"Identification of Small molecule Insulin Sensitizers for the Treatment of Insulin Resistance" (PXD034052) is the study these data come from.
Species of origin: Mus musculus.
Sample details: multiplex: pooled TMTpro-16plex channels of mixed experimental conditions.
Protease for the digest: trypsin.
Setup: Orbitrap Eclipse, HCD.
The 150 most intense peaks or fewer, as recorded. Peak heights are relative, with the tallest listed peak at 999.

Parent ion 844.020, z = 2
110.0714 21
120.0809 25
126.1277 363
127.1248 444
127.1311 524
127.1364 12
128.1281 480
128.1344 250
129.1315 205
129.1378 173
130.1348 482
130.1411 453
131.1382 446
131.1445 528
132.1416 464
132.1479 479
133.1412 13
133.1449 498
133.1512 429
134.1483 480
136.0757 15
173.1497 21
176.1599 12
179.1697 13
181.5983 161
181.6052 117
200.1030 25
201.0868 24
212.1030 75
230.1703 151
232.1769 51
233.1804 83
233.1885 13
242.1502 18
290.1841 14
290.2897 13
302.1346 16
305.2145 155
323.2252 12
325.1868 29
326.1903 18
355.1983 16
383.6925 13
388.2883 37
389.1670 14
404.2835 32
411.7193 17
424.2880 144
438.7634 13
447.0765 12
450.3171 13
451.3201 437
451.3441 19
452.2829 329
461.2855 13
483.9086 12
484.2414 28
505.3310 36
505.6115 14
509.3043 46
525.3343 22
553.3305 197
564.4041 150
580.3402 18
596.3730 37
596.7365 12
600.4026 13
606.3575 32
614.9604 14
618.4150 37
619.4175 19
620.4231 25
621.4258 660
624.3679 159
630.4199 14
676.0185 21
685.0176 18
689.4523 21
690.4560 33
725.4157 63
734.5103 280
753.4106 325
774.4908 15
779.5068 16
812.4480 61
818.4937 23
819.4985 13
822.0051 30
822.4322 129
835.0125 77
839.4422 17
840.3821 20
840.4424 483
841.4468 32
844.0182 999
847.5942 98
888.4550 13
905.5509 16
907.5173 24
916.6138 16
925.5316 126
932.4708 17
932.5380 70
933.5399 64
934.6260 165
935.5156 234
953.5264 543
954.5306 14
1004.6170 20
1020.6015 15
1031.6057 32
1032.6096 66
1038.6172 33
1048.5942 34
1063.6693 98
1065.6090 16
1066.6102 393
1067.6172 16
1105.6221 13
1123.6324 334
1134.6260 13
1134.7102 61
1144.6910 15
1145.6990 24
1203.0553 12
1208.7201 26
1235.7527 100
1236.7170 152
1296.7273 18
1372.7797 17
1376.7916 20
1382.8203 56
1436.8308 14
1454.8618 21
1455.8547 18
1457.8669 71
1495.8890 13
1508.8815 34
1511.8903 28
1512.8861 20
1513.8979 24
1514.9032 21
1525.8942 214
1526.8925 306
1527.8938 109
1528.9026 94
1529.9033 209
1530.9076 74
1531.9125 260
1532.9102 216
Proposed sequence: [+304.2071]-FTAESLIGLK[+304.2071]
Certainty: very strong, 99%
Calculated mass: 1686.0213 Da
Explained intensity: 79%
Bond coverage: 9 of 9
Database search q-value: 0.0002
Source protein: Coatomer subunit delta (Arcn1, Q5XJY5)
Protein's organism: Mus musculus
Cleavage: one end was not made by the enzyme
Annotation: 844.0182 [prec²⁺], 621.4258 [y3], 953.5264 [b6], 131.1445 [tag reporter], 127.1311 [tag reporter], 133.1449 [tag reporter], 840.4424 [b5], 130.1348 [tag reporter], 128.1281 [tag reporter], 134.1483 [tag reporter], 132.1479 [tag reporter], 132.1416 [tag reporter], 130.1411 [tag reporter], 131.1382 [tag reporter], 127.1248 [tag reporter], 451.3201 [y1], 133.1512 [tag reporter], 1066.6102 [b7], 126.1277 [tag reporter], 1123.6324 [b8], 452.2829 [b1], 753.4106 [b4], 734.5103 [y4], 128.1344 [tag reporter], 935.5156 [b6-H2O], 129.1315 [tag reporter], 553.3305 [b2], 129.1378 [tag reporter], 934.6260 [y6], 624.3679 [b3], 305.2145 [tag ion], 1236.7170 [b9], 564.4041 [y2], 424.2880 [a1], 822.4322 [b5-H2O], 925.5316 [a6], 1235.7527 [y9], 1063.6693 [y7], 847.5942 [y5], 835.0125 [prec-H2O²⁺], 725.4157 [a4], 1134.7102 [y8], 812.4480 [a5], 596.3730 [a3], 1048.5942 [b7-H2O], 1038.6172 [a7], 841.4468 [b5+i], 606.3575 [b3-H2O], 1208.7201 [a9], 120.0809 [immonium F], 201.0868 [internal AE], 525.3343 [a2], 302.1346 [internal TAE], 916.6138 [y6-H2O], 1067.6172 [b7+i], 389.1670 [internal TAES], 954.5306 [b6+i], 1105.6221 [b8-H2O], 133.1412 [tag reporter], 127.1364 [tag reporter]